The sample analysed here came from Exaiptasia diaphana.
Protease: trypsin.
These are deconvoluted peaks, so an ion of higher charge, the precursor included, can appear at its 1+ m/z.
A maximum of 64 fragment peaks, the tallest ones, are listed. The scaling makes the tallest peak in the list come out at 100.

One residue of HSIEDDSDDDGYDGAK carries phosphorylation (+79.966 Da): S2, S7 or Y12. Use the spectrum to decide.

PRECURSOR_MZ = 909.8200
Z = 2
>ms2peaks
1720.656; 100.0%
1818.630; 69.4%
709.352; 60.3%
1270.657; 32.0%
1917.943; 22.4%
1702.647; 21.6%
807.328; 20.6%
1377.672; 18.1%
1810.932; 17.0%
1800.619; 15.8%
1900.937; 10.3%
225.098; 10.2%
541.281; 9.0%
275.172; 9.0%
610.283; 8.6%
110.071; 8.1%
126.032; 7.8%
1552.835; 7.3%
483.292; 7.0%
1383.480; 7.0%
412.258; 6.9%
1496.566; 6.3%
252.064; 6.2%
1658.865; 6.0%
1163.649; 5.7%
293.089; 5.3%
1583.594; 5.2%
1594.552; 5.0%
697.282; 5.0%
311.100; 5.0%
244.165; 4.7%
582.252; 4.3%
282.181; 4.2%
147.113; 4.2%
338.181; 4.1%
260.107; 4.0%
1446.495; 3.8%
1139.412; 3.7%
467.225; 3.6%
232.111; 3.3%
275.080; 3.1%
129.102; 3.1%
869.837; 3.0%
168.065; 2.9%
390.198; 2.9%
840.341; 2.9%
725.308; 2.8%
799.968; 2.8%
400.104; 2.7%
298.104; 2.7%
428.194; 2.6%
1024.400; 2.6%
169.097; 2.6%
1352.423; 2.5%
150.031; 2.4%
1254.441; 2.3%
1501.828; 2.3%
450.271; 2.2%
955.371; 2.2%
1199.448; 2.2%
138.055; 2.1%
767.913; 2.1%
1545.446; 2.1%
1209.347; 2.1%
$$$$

Site = S7; peptide = HSIEDDS(+79.97)DDDGYDGAK. Ion evidence (b2 at 225.098, b6 at 697.282 and y14 at 1594.552) fits S7, not S2. Looking at y6 at 610.283, y7 at 725.308 and y8 at 840.341, the match is with S7, not with Y12.

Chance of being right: 0.99
Labelled peaks:
ion	m/z
H immonium	110.071
y1-18	129.102
y1	147.113
b2	225.098
y3	275.172
b3	338.181
y4	390.198
b4	467.225
b5	582.252
y6	610.283
b6	697.282
y7	725.308
y8	840.341
y9	955.371
y10-98	1024.400
y11-98	1139.412
b10	1209.347
y12-98	1254.441
y12	1352.423
y13-98	1383.480
b13-98	1446.495
y14-98	1496.566
y15-98	1583.594
y14	1594.552
prec	1818.630